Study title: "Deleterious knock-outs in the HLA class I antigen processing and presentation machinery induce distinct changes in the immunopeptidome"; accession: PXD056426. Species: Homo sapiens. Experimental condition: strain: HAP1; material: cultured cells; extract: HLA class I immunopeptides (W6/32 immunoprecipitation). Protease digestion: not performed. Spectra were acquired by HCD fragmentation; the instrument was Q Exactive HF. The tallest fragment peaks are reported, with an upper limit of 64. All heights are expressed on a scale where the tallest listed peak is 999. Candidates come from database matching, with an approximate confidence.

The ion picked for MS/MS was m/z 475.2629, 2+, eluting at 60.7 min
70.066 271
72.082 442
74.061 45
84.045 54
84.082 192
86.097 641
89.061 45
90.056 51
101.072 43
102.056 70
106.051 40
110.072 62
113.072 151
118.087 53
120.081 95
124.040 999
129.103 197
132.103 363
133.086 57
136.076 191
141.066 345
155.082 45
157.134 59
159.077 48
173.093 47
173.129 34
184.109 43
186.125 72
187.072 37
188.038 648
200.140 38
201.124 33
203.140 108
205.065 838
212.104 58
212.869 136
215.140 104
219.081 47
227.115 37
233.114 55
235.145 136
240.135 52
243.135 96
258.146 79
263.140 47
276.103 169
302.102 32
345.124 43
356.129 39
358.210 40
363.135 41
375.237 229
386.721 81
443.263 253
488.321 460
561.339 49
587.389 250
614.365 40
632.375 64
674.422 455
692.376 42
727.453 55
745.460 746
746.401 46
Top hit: GM(+15.99)ASVISRL, probability 99%
Mods: oxidation on M2; Calculated mass: 948.5063 Da; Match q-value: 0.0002; Source protein: Gamma-tubulin complex component 2 (TUBGCP2, Q9BSJ2); Position in protein: 851-859; Taxon: Homo sapiens; Precursor neutral mass: 948.511 Da; Stretches of unproven order: G1-M2, S7-R8
Peak assignments: 132.103 (y1+), 375.237 (y3+), 488.321 (y4+), 587.389 (y5+), 674.422 (y6+), 745.460 (y7+), 205.065 (b2+), 276.103 (b3+), 363.135 (b4+), 358.210 (y3-NH3+), 727.453 (y7-H2O+), 141.066 (b2-CH4SO+), 212.104 (b3-CH4SO+), 345.124 (b4-H2O+), 443.263 (p-CH4SO++), 159.077 (int. AS), 173.129 (int. IS-CO), 201.124 (int. IS), 219.081 (int. M(+15.99)A), 240.135 (int. ASV-H2O), 258.146 (int. ASV), 72.082 (Imm-V), 86.097 (Imm-L/I)